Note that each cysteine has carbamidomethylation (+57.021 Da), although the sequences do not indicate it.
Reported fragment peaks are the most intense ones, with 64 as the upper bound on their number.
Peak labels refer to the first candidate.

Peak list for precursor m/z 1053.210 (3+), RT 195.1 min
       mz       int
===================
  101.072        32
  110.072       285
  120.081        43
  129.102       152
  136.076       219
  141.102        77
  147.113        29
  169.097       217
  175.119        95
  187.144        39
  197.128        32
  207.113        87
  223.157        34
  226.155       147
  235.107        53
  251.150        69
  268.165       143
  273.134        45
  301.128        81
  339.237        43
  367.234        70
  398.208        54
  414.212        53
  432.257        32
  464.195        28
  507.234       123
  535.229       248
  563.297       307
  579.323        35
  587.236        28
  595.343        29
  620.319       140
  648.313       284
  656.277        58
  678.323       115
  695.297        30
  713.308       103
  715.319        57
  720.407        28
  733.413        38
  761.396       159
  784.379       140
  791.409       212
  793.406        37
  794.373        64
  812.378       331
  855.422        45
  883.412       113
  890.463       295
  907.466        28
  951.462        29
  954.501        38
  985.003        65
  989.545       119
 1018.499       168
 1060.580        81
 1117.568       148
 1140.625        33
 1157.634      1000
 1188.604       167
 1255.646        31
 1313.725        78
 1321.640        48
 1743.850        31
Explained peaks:
mz,ion
175.119,y1
432.257,y4
563.297,y5
678.323,y6
791.409,y7
989.545,y9
1060.580,y10
1157.634,y11
579.323,y11++
1313.725,y13
1743.850,y17
985.003,y19++
235.107,b2
535.229,b4
648.313,b5
761.396,b6
1018.499,b8
1117.568,b9
1188.604,b10
793.406,b14++
207.113,a2
507.234,a4
620.319,a5
141.102,int. AP-CO
169.097,int. AP
197.128,int. VP
223.157,int. HL-CO
226.155,int. PK
251.150,int. HL
268.165,int. VAP
273.134,int. YH-CO
301.128,int. YH
367.234,int. VPAV
414.212,int. YHL
464.195,int. YYH
595.343,int. PAVVID
101.072,imm(Q)
110.072,imm(H)
136.076,imm(Y)
Possible identities: {"AYYHLLEQVAPKGDEEGVPAVVIDMSGLR via the M+1 peak": 0.90}
Calculated monoisotopic mass: 3155.5961 Da
Backbone bonds with an ion: 18 of 28
From protein: Plastin-2 (LCP1, P13796)
Species: Homo sapiens
Residues whose order the peaks leave open: A1-Y2, Y3-H4, E7-Q8, P11-K12, G13-D14, G17-V18, S26-L28

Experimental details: This one is from Homo sapiens. Sample details: material: peripheral blood mononuclear cells; treatment: untreated control; extract: cytoplasmic proteins; method: LC-MS/MS, Q Exactive. The enzyme used for digestion was trypsin. The method of fragmentation was HCD.